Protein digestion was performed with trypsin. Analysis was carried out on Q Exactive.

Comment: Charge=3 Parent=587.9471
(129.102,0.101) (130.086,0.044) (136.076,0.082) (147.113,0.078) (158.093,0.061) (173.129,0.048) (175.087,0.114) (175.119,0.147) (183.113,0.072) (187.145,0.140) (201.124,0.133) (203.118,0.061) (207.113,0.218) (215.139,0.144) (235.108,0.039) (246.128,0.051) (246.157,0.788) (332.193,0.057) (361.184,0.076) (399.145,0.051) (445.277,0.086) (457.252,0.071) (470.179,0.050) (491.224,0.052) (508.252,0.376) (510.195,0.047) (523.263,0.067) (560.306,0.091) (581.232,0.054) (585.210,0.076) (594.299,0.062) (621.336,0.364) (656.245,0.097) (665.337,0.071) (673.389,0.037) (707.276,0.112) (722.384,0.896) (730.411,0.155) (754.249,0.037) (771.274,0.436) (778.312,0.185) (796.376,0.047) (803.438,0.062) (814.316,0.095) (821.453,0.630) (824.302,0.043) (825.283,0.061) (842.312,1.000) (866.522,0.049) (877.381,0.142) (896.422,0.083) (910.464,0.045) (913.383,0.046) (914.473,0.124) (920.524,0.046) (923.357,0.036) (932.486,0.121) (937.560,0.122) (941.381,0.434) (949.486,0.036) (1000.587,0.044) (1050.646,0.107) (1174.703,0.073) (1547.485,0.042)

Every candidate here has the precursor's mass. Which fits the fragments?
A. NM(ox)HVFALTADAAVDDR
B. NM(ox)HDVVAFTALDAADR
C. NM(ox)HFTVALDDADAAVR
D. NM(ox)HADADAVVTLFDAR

Answer: D
Matching the b and y ions to the spectrum gives 2 for A, 3 for B, 2 for C and 15 for D.

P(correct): 0.99
Matched peaks: y1-NH3 = 158.093; internal-VT-CO = 173.129; y1 = 175.119; internal-VT-H2O = 183.113; internal-TL-CO = 187.145; internal-VT = 201.124; internal-TL = 215.139; y2 = 246.157; y3 = 361.184; b3 = 399.145; b4 = 470.179; y4-NH3 = 491.224; y4 = 508.252; b5 = 585.210; y5 = 621.336; b6 = 656.245; b7-CH4SO = 707.276; y6 = 722.384; b7-NH3 = 754.249; b7 = 771.274; b8-CH4SO = 778.312; y7-H2O = 803.438; a8 = 814.316; y7 = 821.453; b8-H2O = 824.302; b8-NH3 = 825.283; b8 = 842.312; b9-CH4SO = 877.381; a9 = 913.383; y8 = 920.524; b9 = 941.381